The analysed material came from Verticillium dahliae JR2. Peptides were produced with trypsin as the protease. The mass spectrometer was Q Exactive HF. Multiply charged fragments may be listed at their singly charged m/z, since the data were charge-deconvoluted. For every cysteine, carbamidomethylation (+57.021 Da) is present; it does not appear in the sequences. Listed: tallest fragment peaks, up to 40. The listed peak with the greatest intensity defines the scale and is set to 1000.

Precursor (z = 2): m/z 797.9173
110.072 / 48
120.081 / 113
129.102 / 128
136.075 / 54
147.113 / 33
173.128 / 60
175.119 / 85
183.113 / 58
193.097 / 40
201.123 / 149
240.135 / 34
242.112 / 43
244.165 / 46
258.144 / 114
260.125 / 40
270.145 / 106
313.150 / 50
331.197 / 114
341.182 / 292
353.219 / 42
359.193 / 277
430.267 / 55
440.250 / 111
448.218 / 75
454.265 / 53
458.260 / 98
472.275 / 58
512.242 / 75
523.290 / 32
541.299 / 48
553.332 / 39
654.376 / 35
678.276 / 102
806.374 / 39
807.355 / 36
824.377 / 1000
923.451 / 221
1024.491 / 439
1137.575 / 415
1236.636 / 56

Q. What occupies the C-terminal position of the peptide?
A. Lysine, written K.

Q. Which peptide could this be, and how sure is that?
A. VTSAVLTVPTNYSDK (confident, 99%)

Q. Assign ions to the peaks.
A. y1-H2O = 129.10; imm. Y = 136.08; y1 = 147.11; a2 = 173.13; b2-H2O = 183.11; b2 = 201.12; int SAV-H2O = 240.14; int TSA-H2O = 242.11; int SAV = 258.14; int TSA = 260.13; b3-H2O = 270.15; int PTN = 313.15; a4 = 331.20; b4-H2O = 341.18; b4 = 359.19; a5 = 430.27; b5-H2O = 440.25; b5 = 458.26; b6-H2O = 553.33; b7-H2O = 654.38; int PTNYSD = 678.28; y7-H2O = 806.37; y7-NH3 = 807.36; y7 = 824.38; y8 = 923.45; y9 = 1024.49; y10 = 1137.58; y11 = 1236.64